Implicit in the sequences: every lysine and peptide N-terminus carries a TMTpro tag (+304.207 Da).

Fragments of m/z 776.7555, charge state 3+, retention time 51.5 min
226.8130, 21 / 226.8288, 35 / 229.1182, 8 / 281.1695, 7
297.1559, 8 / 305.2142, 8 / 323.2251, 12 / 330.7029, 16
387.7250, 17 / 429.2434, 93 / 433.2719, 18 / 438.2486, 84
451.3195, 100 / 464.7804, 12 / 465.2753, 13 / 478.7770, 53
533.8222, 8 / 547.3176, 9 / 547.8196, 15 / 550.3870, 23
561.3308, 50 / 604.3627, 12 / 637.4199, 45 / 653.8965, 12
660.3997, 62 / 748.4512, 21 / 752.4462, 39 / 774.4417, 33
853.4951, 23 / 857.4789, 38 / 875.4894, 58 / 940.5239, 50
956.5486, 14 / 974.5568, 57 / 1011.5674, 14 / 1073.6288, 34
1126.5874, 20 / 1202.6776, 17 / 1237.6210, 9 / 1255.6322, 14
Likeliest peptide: QQVNTVVEN(+0.98)ASTDSVK
ID confidence: 0.99
Molecular formula: C86[13C]14H168N22[15N]4O36 | Precursor error: -0.8 ppm | Explained intensity: 62% | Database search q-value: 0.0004 | Protein match: Putative regulator for granula-associated protein (Bd0223, Q6MR75) | Position in protein: 116-131 | Taxon: Bdellovibrio bacteriovorus | Observed mass: 2327.245 Da | Residues the ladder does not order: none
Ion assignments: 229.1182 [VE internal]; 305.2142 [intact tag]; 433.2719 [b1]; 451.3195 [y1]; 550.3870 [y2]; 561.3308 [b2]; 637.4199 [y3]; 660.3997 [b3]; 752.4462 [y4]; 774.4417 [b4]; 853.4951 [y5]; 857.4789 [b5-H2O]; 875.4894 [b5]; 940.5239 [y6]; 956.5486 [b6-H2O]; 974.5568 [b6]; 1011.5674 [y7]; 1073.6288 [b7]; 1126.5874 [y8]; 1202.6776 [b8]; 1237.6210 [y9-H2O]; 1255.6322 [y9]

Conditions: Digestion of the proteins employed trypsin. The instrument was Orbitrap Fusion Lumos.